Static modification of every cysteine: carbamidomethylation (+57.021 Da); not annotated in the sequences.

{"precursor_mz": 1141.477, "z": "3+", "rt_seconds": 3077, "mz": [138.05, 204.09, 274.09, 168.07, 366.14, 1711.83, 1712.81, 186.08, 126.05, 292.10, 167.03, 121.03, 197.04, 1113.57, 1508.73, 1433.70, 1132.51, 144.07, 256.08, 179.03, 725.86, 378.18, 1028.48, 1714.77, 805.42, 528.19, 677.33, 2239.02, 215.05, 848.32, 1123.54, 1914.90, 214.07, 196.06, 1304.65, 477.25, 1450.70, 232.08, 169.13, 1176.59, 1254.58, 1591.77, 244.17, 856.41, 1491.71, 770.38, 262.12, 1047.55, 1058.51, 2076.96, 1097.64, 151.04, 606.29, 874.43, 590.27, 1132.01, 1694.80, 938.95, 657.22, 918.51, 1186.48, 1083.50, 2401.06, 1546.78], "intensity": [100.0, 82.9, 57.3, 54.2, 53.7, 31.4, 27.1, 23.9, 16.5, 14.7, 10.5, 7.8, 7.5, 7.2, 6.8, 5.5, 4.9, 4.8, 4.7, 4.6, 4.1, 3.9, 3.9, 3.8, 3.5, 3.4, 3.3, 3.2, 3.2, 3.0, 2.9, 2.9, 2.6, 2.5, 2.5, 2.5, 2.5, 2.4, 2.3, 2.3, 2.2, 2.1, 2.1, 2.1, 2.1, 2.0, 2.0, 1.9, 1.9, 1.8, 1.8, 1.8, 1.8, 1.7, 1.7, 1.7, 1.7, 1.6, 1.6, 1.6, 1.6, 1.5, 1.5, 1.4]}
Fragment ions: nothing assigned
Leading candidate: no peptide assigned
Observed mass: 3421.409 Da

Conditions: Derived from Dicentrarchus labrax. Sample conditions: material: blood serum. Digestion protease: trypsin. Acquisition instrument: Orbitrap Exploris 480.